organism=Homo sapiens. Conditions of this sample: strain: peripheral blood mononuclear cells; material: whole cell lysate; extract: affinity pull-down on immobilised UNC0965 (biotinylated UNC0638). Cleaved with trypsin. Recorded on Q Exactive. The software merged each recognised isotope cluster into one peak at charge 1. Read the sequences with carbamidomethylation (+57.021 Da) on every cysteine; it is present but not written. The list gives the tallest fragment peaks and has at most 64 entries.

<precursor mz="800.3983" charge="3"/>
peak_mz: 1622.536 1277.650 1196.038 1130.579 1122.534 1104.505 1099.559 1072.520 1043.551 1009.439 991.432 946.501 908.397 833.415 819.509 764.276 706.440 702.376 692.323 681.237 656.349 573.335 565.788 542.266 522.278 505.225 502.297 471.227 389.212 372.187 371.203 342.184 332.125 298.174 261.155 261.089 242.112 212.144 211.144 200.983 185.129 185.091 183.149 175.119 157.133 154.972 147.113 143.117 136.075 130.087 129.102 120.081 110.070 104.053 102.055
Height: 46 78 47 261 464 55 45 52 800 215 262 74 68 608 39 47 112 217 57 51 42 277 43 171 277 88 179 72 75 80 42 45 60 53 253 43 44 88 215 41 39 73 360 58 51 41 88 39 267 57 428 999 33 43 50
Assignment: KVYGDETDTLFSPLMEALQNK
Conf.: almost certain
Mods: none | Elemental formula: C106H167N25O36S | Mass error: +0.2 ppm | Intensity explained: 86% | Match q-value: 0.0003 | Taxon: Homo sapiens | Neutral mass: 2398.173 Da | Stretches of unproven order: K1-E6, T7-D8
Peak assignments: 102.06 (E immonium), 104.05 (M immonium), 120.08 (F immonium), 129.10 (y1-H2O), 130.09 (y1-NH3), 136.08 (Y immonium), 147.11 (y1), 157.13 (int(AL-CO)), 185.09 (int(SP)), 185.13 (int(AL)), 211.14 (b2-NH3), 261.09 (int(ME)), 261.16 (y2), 298.17 (int(SPL)), 332.13 (int(MEA)), 342.18 (int(PLM)), 371.20 (y3-H2O), 372.19 (y3-NH3), 389.21 (y3), 471.23 (int(PLME)), 502.30 (y4), 505.23 (b9++), 522.28 (y9++), 542.27 (int(PLMEA)), 565.79 (y10++), 573.34 (y5), 692.32 (b6), 702.38 (y6), 833.42 (y7), 908.40 (b8), 946.50 (y8), 991.43 (b9-H2O), 1009.44 (b9), 1043.55 (y9), 1104.51 (b10-H2O), 1122.53 (b10), 1130.58 (y10), 1277.65 (y11)